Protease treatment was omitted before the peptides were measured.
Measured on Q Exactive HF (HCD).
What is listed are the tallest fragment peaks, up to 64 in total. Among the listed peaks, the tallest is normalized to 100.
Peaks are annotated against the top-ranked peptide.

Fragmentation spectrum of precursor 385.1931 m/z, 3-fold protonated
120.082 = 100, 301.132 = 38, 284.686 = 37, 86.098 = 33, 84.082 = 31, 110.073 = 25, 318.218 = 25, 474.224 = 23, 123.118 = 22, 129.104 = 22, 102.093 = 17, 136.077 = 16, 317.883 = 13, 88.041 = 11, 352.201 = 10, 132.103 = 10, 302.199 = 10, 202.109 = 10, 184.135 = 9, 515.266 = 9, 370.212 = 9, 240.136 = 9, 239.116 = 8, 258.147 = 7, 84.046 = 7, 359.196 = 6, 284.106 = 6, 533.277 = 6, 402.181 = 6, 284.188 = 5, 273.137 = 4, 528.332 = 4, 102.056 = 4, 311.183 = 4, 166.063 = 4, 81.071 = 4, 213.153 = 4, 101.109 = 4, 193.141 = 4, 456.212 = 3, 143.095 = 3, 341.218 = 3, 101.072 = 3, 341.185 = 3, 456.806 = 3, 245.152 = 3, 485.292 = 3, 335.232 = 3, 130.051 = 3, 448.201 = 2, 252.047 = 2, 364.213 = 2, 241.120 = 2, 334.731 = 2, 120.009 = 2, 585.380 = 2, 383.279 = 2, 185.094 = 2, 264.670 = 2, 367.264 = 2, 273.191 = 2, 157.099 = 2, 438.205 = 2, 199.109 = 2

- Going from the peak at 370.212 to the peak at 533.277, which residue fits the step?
  They sit 163.065 apart, and that matches tyrosine (Y) (residue mass 163.063).

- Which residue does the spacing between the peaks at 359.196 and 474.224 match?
  A gap of 115.028 fits aspartate (D), residue mass 115.027.

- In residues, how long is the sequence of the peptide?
  It contains 9 residues.

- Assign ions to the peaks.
  y1 +L 132.10, y3 +HT 370.21, y4 +Y 533.28, b2 +KE 258.15, b3 +T 359.20, b4 +D 474.22, y3-H2O 352.20, y4-H2O 515.27, b2-H2O 240.14, b2-NH3 241.12, b3-H2O 341.19, b4-H2O 456.21, a1 101.11, internal HT 239.12, internal YH-CO 273.14, internal YH 301.13, internal YHT 402.18, internal FYH 448.20, immonium E-H2O 84.05, immonium K-NH3 84.08, immonium L/I 86.10, immonium D 88.04, immonium E 102.06, immonium H 110.07, immonium F 120.08, immonium Y 136.08

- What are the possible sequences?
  {"KETDFYHTL": "99%"}